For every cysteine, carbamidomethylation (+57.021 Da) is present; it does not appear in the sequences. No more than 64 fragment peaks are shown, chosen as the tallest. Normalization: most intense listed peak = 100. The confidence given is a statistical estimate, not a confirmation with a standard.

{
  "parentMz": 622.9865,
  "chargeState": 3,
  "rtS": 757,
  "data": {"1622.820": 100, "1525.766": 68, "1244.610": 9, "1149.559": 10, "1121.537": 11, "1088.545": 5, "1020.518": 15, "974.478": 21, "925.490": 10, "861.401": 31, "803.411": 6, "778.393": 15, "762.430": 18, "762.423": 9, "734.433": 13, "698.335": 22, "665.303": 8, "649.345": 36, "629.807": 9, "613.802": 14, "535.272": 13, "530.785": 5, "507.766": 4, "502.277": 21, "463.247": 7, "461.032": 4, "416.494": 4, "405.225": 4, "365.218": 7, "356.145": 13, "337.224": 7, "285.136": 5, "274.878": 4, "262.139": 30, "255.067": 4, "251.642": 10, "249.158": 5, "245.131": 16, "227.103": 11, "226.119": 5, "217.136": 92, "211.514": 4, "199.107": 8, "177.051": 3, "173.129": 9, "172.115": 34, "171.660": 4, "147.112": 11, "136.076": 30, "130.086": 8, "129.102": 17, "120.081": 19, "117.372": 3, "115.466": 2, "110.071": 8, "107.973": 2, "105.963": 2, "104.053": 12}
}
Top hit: MIPPGIHFLYYSSVDK (confidence 99%)
Modifications: none; Precursor mass error: -0.5 ppm; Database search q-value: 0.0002; Precursor neutral mass: 1865.938 Da; Residues the ladder does not order: M1-I2, P4-I6, H7-F8, S12-V14
Assignments: imm. M = 104.05, imm. H = 110.07, imm. F = 120.08, y1-H2O = 129.10, y1-NH3 = 130.09, imm. Y = 136.08, y1 = 147.11, a2 = 217.14, b2 = 245.13, y2 = 262.14, internal HF = 285.14, internal IPPG = 365.22, internal PGIH = 405.23, internal PPGIH = 502.28, y5 = 535.27, y10^2 = 629.81, internal PPGIHF = 649.35, y6 = 698.34, b14^2 = 803.41, y7 = 861.40, y8 = 974.48, y13 = 1525.77, y14 = 1622.82

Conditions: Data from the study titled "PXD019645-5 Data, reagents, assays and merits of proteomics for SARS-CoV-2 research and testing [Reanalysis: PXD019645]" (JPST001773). The enzyme used for digestion was trypsin. Instrument of acquisition: Orbitrap Fusion Lumos.